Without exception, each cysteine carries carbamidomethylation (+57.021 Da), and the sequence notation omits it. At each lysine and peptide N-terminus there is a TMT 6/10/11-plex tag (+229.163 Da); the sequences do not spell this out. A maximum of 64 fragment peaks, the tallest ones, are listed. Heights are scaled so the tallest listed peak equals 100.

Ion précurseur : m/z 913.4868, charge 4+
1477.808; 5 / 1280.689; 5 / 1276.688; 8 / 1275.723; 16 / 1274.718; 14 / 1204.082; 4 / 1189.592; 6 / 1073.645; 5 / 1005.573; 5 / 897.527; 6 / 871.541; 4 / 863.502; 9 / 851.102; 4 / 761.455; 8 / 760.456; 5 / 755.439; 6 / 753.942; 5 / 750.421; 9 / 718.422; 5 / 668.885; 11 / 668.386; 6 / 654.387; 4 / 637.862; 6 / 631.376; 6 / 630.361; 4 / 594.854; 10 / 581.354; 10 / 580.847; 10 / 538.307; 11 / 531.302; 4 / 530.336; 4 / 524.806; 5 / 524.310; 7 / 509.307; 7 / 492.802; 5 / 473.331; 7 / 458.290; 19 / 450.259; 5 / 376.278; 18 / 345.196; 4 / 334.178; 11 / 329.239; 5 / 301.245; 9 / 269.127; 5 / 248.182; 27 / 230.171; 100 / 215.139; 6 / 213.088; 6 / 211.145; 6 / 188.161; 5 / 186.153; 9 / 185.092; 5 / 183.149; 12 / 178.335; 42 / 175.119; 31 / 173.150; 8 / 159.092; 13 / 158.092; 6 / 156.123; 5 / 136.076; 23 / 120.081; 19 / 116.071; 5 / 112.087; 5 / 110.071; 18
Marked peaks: 175.119: y1, 530.336: y4, 750.421: y6, 863.502: y7, 1073.645: y9, 580.847: y10²⁺, 1274.718: y12, 637.862: y12²⁺, 329.239: b1, 458.290: b4²⁺, 538.307: b5²⁺, 594.854: b6²⁺, 668.386: b7²⁺, 158.092: y1-NH3, 301.245: a1, 334.178: IGY internal, 112.087: imm R-NH3, 120.081: imm F, 136.076: imm Y, 159.092: imm W, 230.171: intact tag, 1275.723: y12 13C
Peptide call: VNKDCIFVAWDRPDSDGGSPIIGYLIER
Chance of being right: 0.90
Could also be: none close
Modifications: only the fixed ones
Monoisotopic mass: 3649.8968 Da
Precursor mass error: +5.8 ppm
Matched intensity: 51%
Cleavages seen: 12 of 27
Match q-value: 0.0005
Measured neutral mass: 3649.918 Da
Order taken from the database: N2-D4, V8-D16, P20-I21, G23-Y24, L25-E27

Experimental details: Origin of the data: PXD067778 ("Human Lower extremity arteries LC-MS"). Sampled organism(s): Homo sapiens. The sample: material: lower extremity artery. Enzymatic digestion was performed using trypsin. Instrument and fragmentation method: TripleTOF 5600, HCD.